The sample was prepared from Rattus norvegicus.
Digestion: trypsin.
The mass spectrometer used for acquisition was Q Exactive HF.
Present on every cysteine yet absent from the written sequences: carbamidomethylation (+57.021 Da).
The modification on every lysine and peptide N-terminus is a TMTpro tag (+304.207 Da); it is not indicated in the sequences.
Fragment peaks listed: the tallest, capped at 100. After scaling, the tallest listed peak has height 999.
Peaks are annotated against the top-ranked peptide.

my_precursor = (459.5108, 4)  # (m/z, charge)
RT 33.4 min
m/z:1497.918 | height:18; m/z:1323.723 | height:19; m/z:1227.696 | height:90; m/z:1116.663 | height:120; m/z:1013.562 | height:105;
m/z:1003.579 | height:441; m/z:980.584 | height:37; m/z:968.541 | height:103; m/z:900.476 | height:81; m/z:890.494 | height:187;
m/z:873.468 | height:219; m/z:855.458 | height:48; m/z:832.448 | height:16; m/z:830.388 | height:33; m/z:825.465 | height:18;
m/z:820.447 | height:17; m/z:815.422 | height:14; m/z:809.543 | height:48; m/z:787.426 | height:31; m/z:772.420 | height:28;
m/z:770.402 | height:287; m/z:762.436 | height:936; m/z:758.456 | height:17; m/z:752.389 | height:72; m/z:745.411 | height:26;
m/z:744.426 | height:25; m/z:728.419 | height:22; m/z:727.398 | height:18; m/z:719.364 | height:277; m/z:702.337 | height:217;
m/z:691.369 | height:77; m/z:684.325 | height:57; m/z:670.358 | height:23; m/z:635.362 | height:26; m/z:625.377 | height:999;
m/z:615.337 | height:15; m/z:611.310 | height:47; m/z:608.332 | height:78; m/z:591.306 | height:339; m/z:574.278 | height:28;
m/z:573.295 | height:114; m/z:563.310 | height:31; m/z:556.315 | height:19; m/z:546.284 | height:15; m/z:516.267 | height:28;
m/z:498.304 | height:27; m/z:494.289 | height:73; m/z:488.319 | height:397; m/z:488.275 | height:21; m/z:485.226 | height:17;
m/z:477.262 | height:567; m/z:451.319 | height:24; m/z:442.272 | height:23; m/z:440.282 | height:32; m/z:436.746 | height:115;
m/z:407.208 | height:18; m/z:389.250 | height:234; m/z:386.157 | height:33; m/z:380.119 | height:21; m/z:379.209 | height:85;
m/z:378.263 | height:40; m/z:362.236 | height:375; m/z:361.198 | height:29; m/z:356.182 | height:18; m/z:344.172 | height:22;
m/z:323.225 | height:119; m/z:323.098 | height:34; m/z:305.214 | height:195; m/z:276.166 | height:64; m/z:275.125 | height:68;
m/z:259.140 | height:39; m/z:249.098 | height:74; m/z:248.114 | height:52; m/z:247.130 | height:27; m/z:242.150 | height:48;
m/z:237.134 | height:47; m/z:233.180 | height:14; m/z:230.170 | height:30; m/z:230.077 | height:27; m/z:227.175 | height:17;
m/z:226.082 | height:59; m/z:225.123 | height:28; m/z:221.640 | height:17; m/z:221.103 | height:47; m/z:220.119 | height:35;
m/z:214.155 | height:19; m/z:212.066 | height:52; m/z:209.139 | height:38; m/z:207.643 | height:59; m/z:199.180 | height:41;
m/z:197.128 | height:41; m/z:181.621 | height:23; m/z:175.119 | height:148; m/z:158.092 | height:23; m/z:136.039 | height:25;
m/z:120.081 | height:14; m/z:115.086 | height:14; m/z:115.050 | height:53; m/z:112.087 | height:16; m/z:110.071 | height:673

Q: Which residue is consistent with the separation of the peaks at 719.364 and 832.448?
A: Gap of 113.084 observed, consistent with residue mass 113.084 for leucine or isoleucine (L/I).

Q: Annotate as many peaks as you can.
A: 175.12 y1, 276.17 y2, 389.25 y3, 488.32 y4, 625.38 y5, 762.44 y6, 890.49 y7, 1003.58 y8, 1116.66 y9, 362.24 b1, 477.26 b2, 591.31 b3, 719.36 b4, 832.45 b5, 158.09 y1-NH3, 259.14 y2-NH3, 744.43 y6-H2O, 745.41 y6-NH3, 873.47 y7-NH3, 436.75 y7-H2O²⁺, 1227.70 y10-NH3, 573.30 b3-H2O, 574.28 b3-NH3, 702.34 b4-NH3, 815.42 b5-NH3, 563.31 a3, 691.37 a4, 199.18 int. IL-CO, 209.14 int. HV-CO, 214.16 int. QI-CO, 227.18 int. IL, 230.08 int. DN, 237.13 int. HV, 242.15 int. QI, 247.13 int. HH-CO, 275.13 int. HH, 379.21 int. LQH, 516.27 int. LQHH, 110.07 imm(H), 112.09 imm(R-NH3), 305.21 cleaved tag

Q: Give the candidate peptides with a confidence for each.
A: GDNQILQHHVLTR
Chance of being right: 0.99

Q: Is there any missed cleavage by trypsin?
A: The peptide contains none.

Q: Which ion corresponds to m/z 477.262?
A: The signal at m/z 477.262 corresponds to b2, namely the first 2 residues (GD), charge 1+.